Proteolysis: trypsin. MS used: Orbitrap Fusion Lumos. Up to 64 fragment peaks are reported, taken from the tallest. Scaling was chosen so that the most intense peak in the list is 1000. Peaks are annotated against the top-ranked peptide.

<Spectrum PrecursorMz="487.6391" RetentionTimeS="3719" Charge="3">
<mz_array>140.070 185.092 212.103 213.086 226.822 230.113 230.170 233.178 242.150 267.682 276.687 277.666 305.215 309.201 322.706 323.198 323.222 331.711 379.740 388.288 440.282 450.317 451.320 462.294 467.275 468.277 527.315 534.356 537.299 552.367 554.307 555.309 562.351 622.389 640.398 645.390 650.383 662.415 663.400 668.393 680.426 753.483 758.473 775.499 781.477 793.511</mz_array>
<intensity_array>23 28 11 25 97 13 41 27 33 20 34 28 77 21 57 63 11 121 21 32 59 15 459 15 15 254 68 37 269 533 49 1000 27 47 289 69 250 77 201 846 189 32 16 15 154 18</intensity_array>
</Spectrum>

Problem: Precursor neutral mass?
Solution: The neutral mass is 1459.895 Da, from (m/z − 1.00728) × 3.

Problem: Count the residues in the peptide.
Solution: A total of 7 residues.

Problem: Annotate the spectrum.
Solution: 451.32 (y(1)), 552.37 (y(2)), 276.69 (y(2)(2+)), 680.43 (y(3)), 793.51 (y(4)), 468.28 (b(1)), 555.31 (b(2)), 668.39 (b(3)), 781.48 (b(4)), 534.36 (y(2)-H2O), 267.68 (y(2)-H2O(2+)), 662.42 (y(3)-H2O), 663.40 (y(3)-NH3), 331.71 (y(3)-H2O(2+)), 775.50 (y(4)-H2O), 537.30 (b(2)-H2O), 650.38 (b(3)-H2O), 440.28 (a(1)), 527.32 (a(2)), 640.40 (a(3)), 753.48 (a(4)), 212.10 (QT-H2O internal), 230.11 (QT internal), 242.15 (IQ internal), 305.22 (tag ion)

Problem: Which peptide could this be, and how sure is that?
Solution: (tmtpro)-YSIIQTK(tmtpro)
Posterior probability: 98%
Could also be: none close

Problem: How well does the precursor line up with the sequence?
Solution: By calculation the m/z is 487.6371, which means an error of +4.0 ppm.

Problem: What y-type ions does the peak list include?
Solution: y1, y2, y3 and y4.